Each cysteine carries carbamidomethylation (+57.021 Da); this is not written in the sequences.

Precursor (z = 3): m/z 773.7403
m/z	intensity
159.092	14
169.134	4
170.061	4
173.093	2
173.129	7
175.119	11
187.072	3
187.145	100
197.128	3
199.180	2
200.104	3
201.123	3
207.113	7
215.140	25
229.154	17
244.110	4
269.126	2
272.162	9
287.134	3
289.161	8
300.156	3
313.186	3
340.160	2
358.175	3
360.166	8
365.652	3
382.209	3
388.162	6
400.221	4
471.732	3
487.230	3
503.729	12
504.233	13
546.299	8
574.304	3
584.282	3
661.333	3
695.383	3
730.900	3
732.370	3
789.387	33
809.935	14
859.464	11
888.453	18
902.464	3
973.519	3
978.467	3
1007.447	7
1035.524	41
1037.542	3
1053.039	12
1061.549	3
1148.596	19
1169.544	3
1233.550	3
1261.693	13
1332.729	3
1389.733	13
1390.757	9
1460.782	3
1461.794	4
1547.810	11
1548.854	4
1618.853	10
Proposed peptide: TIGSGWVASAGALIFVGADKENR
Certainty: near certain
Theoretical neutral mass: 2318.2019 Da; Precursor error: -1.2 ppm; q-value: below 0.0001; Species: Paracoccus denitrificans; Observed mass: 2318.199 Da; Order not fixed by the main ion series: T1-I2, S4-W6, K20-E21
Labelled peaks:
159.09  Imm-W
175.12  y1
187.07  internal-AD
187.15  a2
197.13  b2-H2O
200.10  internal-AGA
215.14  b2
244.11  internal-GW
272.16  b3
287.13  internal-ASAG
289.16  y2
313.19  internal-AGAL
358.18  y6-NH3^2+
388.16  internal-GSGW
546.30  y4
584.28  b6-H2O
661.33  y5
695.38  y13^2+
730.90  y14^2+
732.37  y6
789.39  y7
809.94  y16^2+
859.46  y17^2+
888.45  y8
1035.52  y9
1053.04  y21^2+
1148.60  y10
1261.69  y11
1332.73  y12
1389.73  y13
1460.78  y14
1461.79  y14 13C
1547.81  y15
1618.85  y16

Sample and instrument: Sample source (organism): Paracoccus denitrificans PD1222. Sample conditions: strain: PD1222; material: cells; time: mid-exponential phase; extract: SDS lysate, tryptic peptides (SP3). Proteins were digested with trypsin. The measurements were made on Q Exactive.